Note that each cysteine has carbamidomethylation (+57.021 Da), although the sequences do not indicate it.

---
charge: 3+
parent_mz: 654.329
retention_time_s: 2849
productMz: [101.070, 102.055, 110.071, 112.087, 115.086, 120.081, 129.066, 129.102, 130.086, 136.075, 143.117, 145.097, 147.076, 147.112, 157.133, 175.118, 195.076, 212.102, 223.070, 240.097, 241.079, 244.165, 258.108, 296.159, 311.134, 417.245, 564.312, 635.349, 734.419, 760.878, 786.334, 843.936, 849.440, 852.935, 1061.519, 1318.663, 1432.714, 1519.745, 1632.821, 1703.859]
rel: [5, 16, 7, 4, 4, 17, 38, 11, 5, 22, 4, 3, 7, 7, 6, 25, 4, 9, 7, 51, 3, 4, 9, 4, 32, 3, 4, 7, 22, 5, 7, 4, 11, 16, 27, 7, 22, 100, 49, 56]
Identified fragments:
- y(1), 175.118
- y(3), 417.245
- y(4), 564.312
- y(5), 635.349
- y(6), 734.419
- y(7), 849.440
- y(9), 1061.519
- y(11), 1318.663
- y(12), 1432.714
- y(13), 1519.745
- y(14), 1632.821
- y(15), 1703.859
- b(2), 258.108
- y(15)-NH3^2, 843.936
- b(2)-H2O, 240.097
- b(2)-NH3, 241.079
- b(3)-H2O, 311.134
- a(1), 102.055
- Imm-Q, 101.070
- Imm-R-NH3, 112.087
- Imm-F, 120.081
Top hit: EQALSNTRPDDVAFIER, almost certain, 99%
Modifications: none
Chemical formula: C83H133N25O30
Monoisotopic mass: 1959.9650 Da
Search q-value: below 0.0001
Measured neutral mass: 1959.965 Da
Order not shown by the fragments: E1-Q2, T7-R8, P9-D10, I15-E16

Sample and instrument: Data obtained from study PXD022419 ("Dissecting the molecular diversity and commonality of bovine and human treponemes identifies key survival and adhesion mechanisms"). Sample conditions: material: cell pellet. Protein cleavage by trypsin. Run on Q Exactive.